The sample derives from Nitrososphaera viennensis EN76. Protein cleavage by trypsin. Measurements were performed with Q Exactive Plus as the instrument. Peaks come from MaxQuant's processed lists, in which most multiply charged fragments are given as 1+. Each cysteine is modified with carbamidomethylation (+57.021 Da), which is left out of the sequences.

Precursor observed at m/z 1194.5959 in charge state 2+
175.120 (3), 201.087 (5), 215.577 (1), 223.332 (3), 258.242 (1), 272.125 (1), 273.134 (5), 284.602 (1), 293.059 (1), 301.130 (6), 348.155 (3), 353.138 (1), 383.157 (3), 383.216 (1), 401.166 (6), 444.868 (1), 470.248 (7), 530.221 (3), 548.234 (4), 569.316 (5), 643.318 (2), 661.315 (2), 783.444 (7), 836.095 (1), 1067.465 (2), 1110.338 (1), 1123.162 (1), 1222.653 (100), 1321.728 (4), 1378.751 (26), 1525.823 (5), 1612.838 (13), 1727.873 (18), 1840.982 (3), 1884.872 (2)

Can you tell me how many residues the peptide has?
Residue count: 22.

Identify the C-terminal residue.
The residue is arginine (R).

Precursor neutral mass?
2387.177 Da, the result of (m/z minus 1.00728) times 2.

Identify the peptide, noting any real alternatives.
EAAEFLDSFGVPNEVTIVSAHR [0.99]

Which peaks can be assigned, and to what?
175.120 y1 | 383.216 y3 | 470.248 y4 | 569.316 y5 | 783.444 y7 | 1222.653 y11 | 1321.728 y12 | 1378.751 y13 | 1525.823 y14 | 1612.838 y15 | 1727.873 y16 | 1840.982 y17 | 201.087 b2 | 272.125 b3 | 401.166 b4 | 548.234 b5 | 661.315 b6 | 1067.465 b10 | 383.157 b4-H2O | 530.221 b5-H2O | 643.318 b6-H2O | 348.155 AEF internal